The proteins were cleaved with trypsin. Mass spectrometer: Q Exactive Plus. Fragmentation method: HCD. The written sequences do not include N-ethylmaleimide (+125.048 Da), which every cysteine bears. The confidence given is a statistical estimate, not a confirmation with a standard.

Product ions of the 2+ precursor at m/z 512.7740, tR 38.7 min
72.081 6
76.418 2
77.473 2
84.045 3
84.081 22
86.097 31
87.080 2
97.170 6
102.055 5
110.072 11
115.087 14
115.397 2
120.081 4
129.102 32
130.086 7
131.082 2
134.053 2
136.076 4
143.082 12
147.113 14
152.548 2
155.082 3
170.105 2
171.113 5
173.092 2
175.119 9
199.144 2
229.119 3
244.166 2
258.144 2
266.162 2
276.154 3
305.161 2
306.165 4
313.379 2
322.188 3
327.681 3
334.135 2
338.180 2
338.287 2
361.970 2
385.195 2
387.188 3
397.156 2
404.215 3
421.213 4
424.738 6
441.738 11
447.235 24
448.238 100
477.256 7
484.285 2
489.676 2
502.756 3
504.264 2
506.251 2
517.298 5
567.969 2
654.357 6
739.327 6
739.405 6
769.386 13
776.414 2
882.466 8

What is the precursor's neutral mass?
The m/z less the proton mass (1.00728), all multiplied by 2, is 1023.533 Da.

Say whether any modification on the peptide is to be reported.
No modification to report.

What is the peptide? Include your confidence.
AAIDHLQEK 99%

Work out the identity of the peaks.
84.045: immonium E-H2O | 84.081: immonium K-NH3 | 86.097: immonium L/I | 102.055: immonium E | 110.072: immonium H | 115.087: a2 | 129.102: y1-H2O | 130.086: y1-NH3 | 143.082: b2 | 147.113: y1 | 258.144: y2-H2O | 276.154: y2 | 327.681: y5 2+ | 385.195: y6 2+ | 387.188: y3-NH3 | 404.215: y3 | 441.738: y7 2+ | 477.256: y8 2+ | 504.264: precursor-NH3 2+ | 517.298: y4 | 654.357: y5 | 769.386: y6 | 882.466: y7

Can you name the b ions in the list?
b2.